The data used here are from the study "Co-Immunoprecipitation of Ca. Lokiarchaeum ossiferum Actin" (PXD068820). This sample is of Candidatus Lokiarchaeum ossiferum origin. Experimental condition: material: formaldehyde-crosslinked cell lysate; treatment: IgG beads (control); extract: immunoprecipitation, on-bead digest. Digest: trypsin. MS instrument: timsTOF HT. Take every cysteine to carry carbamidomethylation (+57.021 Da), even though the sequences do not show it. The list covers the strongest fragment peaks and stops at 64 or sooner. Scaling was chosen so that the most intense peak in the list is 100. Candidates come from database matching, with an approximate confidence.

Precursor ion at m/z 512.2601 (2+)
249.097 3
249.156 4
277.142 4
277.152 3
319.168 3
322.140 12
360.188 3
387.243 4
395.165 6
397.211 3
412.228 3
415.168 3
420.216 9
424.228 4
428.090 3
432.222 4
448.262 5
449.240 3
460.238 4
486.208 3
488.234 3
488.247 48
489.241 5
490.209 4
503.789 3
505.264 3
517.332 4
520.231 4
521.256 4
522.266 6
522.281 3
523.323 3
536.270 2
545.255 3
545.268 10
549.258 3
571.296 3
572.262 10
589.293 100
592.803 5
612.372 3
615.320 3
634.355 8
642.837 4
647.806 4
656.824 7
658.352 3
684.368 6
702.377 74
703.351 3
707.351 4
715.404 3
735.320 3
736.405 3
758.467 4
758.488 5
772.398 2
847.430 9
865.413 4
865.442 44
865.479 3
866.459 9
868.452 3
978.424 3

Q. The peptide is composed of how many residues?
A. 9 residues.

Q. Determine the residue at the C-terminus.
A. That is arginine (R).

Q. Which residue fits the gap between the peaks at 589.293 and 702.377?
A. With a residue mass of 113.084, leucine or isoleucine (L/I) matches the gap of 113.084.

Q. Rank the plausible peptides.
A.
1. SAYLTPSER 0.98

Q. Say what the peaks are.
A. internal YL (277.152) | b3 (322.140) | internal AYLT (449.240) | y4 (488.247) | b5 (536.270) | y5-17 (572.262) | y5 (589.293) | b6-18 (615.320) | y6-18 (684.368) | y6 (702.377) | y7-18 (847.430) | y7 (865.442)

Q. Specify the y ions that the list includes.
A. y4, y5, y6 and y7.

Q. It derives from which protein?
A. Carboxypeptidase regulatory-like domain-containing protein (NEF87_003374, A0ABY6HX02), residues 422 to 430.

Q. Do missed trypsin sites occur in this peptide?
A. None.

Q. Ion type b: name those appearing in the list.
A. b3 and b5.